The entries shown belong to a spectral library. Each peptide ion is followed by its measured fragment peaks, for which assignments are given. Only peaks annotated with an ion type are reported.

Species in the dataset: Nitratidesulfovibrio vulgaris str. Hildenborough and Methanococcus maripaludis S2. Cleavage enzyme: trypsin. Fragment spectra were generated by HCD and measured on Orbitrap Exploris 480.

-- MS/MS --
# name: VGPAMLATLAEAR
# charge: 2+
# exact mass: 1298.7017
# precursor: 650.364
127.087 (rel. 41) [internal GP-CO]
129.103 (rel. 124) [a2]
141.103 (rel. 89) [internal PA-CO]
155.082 (rel. 62) [internal GP]
157.097 (rel. 38) [b2]
157.134 (rel. 61) [internal LA-CO]
169.098 (rel. 220) [internal PA]
175.120 (rel. 87) [y1]
185.130 (rel. 136) [internal LA]
226.119 (rel. 133) [internal GPA]
246.157 (rel. 126) [y2]
254.151 (rel. 104) [b3]
297.194 (rel. 104) [a4]
300.139 (rel. 141) [internal PAM]
325.188 (rel. 94) [b4]
357.160 (rel. 70) [internal GPAM]
375.198 (rel. 54) [y3]
446.239 (rel. 130) [y4]
456.226 (rel. 92) [b5]
484.262 (rel. 48) [internal PAMLA]
559.323 (rel. 136) [y5]
563.312 (rel. 37) [y11-H2O^2+]
569.313 (rel. 61) [b6]
572.316 (rel. 206) [y11^2+]
600.826 (rel. 51) [y12^2+]
660.370 (rel. 476) [y6]
713.398 (rel. 51) [y7-H2O]
731.408 (rel. 999) [y7]
844.493 (rel. 881) [y8]
975.532 (rel. 599) [y9]
1046.570 (rel. 259) [y10]
1143.626 (rel. 70) [y11]
1200.648 (rel. 70) [y12]
Reliability: 99%

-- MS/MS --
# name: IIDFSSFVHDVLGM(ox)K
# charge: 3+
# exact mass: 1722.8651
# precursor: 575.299
110.072 (rel. 92) [Imm-H]
120.081 (rel. 255) [Imm-F]
129.103 (rel. 268) [y1-H2O]
147.114 (rel. 82) [y1]
199.181 (rel. 999) [a2]
227.178 (rel. 210) [b2]
342.206 (rel. 83) [b3]
351.174 (rel. 171) [y3]
408.213 (rel. 120) [y7^2+]
464.258 (rel. 92) [y4]
563.323 (rel. 95) [y5]
586.316 (rel. 156) [y11-CH4SO^2+]
618.318 (rel. 152) [y11^2+]
659.850 (rel. 92) [y12-CH4SO^2+]
691.852 (rel. 110) [y12^2+]
717.364 (rel. 311) [y13-CH4SO^2+]
749.354 (rel. 293) [y13^2+]
749.856 (rel. 296) [y13^2+ 13C]
751.421 (rel. 220) [y7-CH4SO]
815.404 (rel. 272) [y7]
850.487 (rel. 120) [y8-CH4SO]
914.490 (rel. 119) [y8]
997.564 (rel. 83) [y9-CH4SO]
1148.579 (rel. 96) [y10]
1235.630 (rel. 101) [y11]
Reliability: 99%

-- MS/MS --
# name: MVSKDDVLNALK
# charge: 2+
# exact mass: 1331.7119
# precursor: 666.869
104.053 (rel. 158) [Imm-M]
129.103 (rel. 999) [y1-H2O]
130.087 (rel. 120) [y1-NH3]
147.113 (rel. 254) [y1]
203.122 (rel. 680) [a2]
231.119 (rel. 198) [b2]
508.297 (rel. 124) [y9^2+]
551.811 (rel. 418) [y10^2+]
601.350 (rel. 132) [y11^2+]
658.346 (rel. 124) [parent-NH3^2+]
772.466 (rel. 123) [y7]
887.489 (rel. 505) [y8]
1015.585 (rel. 158) [y9]
1102.616 (rel. 645) [y10]
Reliability: 99%

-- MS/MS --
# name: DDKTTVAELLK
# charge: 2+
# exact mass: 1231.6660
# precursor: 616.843
102.056 (rel. 40) [Imm-E]
129.103 (rel. 999) [y1-H2O]
130.087 (rel. 139) [y1-NH3]
147.113 (rel. 292) [y1]
203.066 (rel. 39) [a2]
231.062 (rel. 31) [b2]
242.188 (rel. 30) [y2-H2O]
244.130 (rel. 92) [internal DK]
260.198 (rel. 180) [y2]
314.173 (rel. 37) [internal AEL]
341.147 (rel. 67) [b3-H2O]
359.156 (rel. 75) [b3]
373.282 (rel. 119) [y3]
401.206 (rel. 32) [internal TVAE]
442.194 (rel. 80) [b4-H2O]
460.205 (rel. 151) [b4]
492.813 (rel. 30) [y9-H2O^2+]
493.307 (rel. 55) [y9-NH3^2+]
501.815 (rel. 252) [y9^2+]
502.325 (rel. 127) [y4]
543.241 (rel. 47) [b5-H2O]
550.326 (rel. 71) [y10-H2O^2+]
550.820 (rel. 31) [y10-NH3^2+]
559.330 (rel. 193) [y10^2+]
561.250 (rel. 34) [b5]
573.364 (rel. 205) [y5]
607.836 (rel. 178) [parent-H2O^2+]
642.309 (rel. 34) [b6-H2O]
660.323 (rel. 55) [b6]
672.431 (rel. 187) [y6]
773.481 (rel. 507) [y7]
842.391 (rel. 59) [b8-H2O]
856.522 (rel. 97) [y8-H2O]
860.401 (rel. 135) [b8]
874.530 (rel. 800) [y8]
955.478 (rel. 58) [b9-H2O]
973.489 (rel. 103) [b9]
1002.630 (rel. 42) [y9]
Reliability: 99%